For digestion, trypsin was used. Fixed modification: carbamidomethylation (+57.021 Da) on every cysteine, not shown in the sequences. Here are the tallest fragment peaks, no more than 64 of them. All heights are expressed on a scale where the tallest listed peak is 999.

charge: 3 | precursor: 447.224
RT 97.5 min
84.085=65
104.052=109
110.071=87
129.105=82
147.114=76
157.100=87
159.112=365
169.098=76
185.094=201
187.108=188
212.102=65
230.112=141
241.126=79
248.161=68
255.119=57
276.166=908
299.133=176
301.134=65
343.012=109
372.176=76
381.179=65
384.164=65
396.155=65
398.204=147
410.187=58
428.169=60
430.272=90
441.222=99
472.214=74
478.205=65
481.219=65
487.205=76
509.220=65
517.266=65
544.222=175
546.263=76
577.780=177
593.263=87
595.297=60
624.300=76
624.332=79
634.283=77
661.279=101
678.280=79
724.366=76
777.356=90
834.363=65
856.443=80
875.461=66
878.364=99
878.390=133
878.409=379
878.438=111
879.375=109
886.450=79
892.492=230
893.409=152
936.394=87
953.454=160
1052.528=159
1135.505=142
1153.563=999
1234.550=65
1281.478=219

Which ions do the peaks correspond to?
y2 +TR (276.166), y5 +NED (634.283), y7 +YR (953.454), y8 +V (1052.528), y9 +T (1153.563), b2 +SV (187.108), b2-H2O (169.098), a2 (159.112), p-H2O 3+ (441.222)

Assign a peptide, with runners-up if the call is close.
SVTVYRNEDTR - highly likely

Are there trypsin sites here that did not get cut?
Yes, 1: after R6.

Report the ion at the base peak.
m/z 1153.563: y9, the last 9 residues (TVYRNEDTR), charge 1+.

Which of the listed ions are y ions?
y2, y5, y7, y8 and y9.

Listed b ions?
b2.